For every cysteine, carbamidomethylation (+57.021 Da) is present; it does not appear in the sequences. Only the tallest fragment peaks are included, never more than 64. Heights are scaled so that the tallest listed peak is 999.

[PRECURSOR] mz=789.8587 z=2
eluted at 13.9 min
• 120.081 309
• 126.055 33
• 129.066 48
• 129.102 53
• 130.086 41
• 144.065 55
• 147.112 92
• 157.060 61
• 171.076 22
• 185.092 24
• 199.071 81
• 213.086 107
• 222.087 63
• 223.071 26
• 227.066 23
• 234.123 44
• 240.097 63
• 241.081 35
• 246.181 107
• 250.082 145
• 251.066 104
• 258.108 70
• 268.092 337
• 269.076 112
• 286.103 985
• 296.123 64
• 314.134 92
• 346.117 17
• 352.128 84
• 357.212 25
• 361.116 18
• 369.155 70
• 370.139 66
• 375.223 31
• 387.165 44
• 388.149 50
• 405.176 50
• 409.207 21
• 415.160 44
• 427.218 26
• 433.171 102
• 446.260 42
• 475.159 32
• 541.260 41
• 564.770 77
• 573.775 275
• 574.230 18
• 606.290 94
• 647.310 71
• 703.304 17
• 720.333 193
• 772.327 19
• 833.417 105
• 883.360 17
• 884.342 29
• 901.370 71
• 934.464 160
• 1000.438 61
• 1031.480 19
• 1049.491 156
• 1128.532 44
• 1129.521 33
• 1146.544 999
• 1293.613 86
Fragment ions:
| m/z | ion |
|---|---|
| 120.081 | imm. F |
| 129.102 | y1-H2O |
| 130.086 | y1-NH3 |
| 144.065 | a1 |
| 147.112 | y1 |
| 185.092 | int PD-CO |
| 213.086 | int PD |
| 246.181 | y2 |
| 258.108 | a2 |
| 268.092 | b2-H2O |
| 269.076 | b2-NH3 |
| 286.103 | b2 |
| 296.123 | int PDT-H2O |
| 314.134 | int PDT |
| 346.117 | int NCA |
| 357.212 | y3-H2O |
| 361.116 | int CAE |
| 375.223 | y3 |
| 405.176 | a3 |
| 415.160 | b3-H2O |
| 427.218 | int PDTL |
| 433.171 | b3 |
| 446.260 | y4 |
| 475.159 | int NCAE |
| 541.260 | int PDTLN |
| 564.770 | y10-H2O^2 |
| 573.775 | y10^2 |
| 606.290 | y5 |
| 647.310 | y11^2 |
| 703.304 | y6-NH3 |
| 720.333 | y6 |
| 833.417 | y7 |
| 934.464 | y8 |
| 1031.480 | y9-H2O |
| 1049.491 | y9 |
| 1128.532 | y10-H2O |
| 1129.521 | y10-NH3 |
| 1146.544 | y10 |
| 1293.613 | y11 |
Peptide: [Acetyl]-ENFPDTLNCAEVK
Certainty: 99%
Runners-up: none
Mods: acetylation on the N-terminus
Calculated monoisotopic mass: 1577.7032 Da
Error: -0.2 ppm
Explained intensity: 80%
Cleavages seen: 11 of 12
Protein's organism: Homo sapiens
Residues the ladder does not order: E1-N2

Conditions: The material is from Homo sapiens. The sample was digested using trypsin. Method used for fragmentation: HCD.